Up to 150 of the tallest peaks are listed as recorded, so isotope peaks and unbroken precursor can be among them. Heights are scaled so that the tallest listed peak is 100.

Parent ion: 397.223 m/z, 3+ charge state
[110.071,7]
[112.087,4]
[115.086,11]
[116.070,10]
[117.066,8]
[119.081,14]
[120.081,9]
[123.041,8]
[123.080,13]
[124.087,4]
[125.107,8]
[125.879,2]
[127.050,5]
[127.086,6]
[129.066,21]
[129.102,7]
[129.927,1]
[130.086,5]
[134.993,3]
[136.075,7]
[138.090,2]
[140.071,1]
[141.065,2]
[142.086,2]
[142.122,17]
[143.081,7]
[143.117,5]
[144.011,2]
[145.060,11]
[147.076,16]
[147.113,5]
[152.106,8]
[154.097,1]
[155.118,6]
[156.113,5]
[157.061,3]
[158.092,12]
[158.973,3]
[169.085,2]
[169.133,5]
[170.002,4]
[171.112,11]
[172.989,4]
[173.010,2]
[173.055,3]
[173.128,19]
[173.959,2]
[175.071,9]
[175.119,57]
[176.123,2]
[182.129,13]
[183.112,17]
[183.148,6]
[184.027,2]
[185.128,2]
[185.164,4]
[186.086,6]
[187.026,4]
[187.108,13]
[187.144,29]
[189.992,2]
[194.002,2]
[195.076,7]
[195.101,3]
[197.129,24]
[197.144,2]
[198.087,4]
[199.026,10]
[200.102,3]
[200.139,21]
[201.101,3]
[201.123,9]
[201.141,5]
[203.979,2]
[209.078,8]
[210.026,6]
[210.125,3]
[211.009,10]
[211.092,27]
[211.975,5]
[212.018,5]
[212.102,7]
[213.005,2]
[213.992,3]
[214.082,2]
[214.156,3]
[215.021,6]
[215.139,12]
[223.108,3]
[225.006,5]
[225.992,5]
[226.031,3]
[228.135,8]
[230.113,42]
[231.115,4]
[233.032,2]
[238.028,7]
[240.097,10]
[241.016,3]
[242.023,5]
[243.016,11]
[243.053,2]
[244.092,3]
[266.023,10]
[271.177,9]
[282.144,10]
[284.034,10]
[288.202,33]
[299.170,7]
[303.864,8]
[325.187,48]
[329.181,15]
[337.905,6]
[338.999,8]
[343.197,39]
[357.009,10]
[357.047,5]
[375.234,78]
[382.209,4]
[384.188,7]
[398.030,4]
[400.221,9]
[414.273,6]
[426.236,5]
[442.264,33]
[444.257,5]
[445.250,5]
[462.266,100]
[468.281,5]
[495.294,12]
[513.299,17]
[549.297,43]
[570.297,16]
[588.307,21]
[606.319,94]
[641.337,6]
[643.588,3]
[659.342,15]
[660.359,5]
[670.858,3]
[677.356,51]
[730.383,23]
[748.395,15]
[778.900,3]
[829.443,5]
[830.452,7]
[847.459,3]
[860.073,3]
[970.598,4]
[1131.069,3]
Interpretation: LTQVAAGSSSIR
Probability correct: 99%
Theoretical neutral mass: 1188.6463 Da
Intensity explained: 66%
Bond coverage: 10 of 11
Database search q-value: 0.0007
Precursor neutral mass: 1188.647 Da
Residues whose order the peaks leave open: L1-T2
Assigned peaks:
mz,ion
175.119,y1
288.202,y2
375.234,y3
462.266,y4
549.297,y5
606.319,y6
677.356,y7
748.395,y8
847.459,y9
215.139,b2
343.197,b3
442.264,b4
513.299,b5
158.092,y1-NH3
271.177,y2-NH3
444.257,y4-H2O
588.307,y6-H2O
659.342,y7-H2O
730.383,y8-H2O
829.443,y9-H2O
197.129,b2-H2O
325.187,b3-H2O
495.294,b5-H2O
187.144,a2
414.273,a4
115.086,int. AA-CO
117.066,int. GS-CO
127.050,int. GS-H2O
129.066,int. AG
143.081,int. AA
143.117,int. VA-CO
145.060,int. GS
147.076,int. SS-CO
157.061,int. SS-H2O
171.112,int. VA
173.128,int. SI-CO
175.071,int. SS
183.112,int. SI-H2O
200.102,int. AAG
200.139,int. QV-CO
201.123,int. SI
212.102,int. TQ-H2O
228.135,int. QV
230.113,int. TQ
299.170,int. QVA
329.181,int. TQV
400.221,int. TQVA
112.087,immonium R-NH3
176.123,y1 iso1
201.141,int. QV-CO iso1
231.115,int. TQ iso1

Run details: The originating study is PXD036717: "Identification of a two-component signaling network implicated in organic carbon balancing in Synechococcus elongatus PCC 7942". Derived from Synechococcus elongatus PCC 7942 = FACHB-805. Recorded for this sample: strain: PCC 7942; material: cells; genotype: sucrose export strain (CscB-SPS); extract: streptavidin-enriched biotinylated proteins; comparison: ManS-APEX2 bait versus parent strain without fusion. Proteins were proteolysed with trypsin. The measurements were made on Q Exactive. Note that fragments of known charge are reported as if singly charged.